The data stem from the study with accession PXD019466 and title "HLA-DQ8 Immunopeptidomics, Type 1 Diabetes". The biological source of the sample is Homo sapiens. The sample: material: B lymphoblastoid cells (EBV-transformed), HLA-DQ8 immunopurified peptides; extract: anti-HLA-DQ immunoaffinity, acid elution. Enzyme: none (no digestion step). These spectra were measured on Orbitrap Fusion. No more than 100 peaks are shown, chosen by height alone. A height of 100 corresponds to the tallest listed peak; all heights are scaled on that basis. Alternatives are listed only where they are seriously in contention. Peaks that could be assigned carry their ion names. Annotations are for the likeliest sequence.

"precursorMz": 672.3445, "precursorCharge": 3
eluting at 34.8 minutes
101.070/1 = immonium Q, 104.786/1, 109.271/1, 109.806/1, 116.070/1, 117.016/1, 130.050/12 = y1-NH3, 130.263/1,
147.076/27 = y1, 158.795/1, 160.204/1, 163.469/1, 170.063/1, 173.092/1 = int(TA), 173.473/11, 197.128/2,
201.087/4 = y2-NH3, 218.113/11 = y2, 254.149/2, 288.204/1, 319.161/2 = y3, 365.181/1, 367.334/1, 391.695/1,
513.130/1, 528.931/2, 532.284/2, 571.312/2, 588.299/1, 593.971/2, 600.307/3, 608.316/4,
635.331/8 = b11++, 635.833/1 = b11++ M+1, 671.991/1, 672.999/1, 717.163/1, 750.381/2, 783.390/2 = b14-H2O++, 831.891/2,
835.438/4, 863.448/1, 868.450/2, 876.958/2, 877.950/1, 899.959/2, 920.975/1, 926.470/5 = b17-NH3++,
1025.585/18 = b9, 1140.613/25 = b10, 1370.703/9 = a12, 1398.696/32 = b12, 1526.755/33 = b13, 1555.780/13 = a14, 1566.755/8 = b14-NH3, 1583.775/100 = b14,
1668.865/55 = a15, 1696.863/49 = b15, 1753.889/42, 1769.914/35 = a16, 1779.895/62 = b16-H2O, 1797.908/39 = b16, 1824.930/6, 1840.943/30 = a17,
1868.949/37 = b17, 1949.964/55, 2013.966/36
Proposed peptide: LRRVLSGQDDEEQGLTAQ - 99%
Modifications: none | Formula: C82H139N27O32 | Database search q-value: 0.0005 | Source protein: Vesicle transport protein SFT2A (SFT2D1, Q8WV19) | Species: Homo sapiens | Precursor neutral mass: 2014.012 Da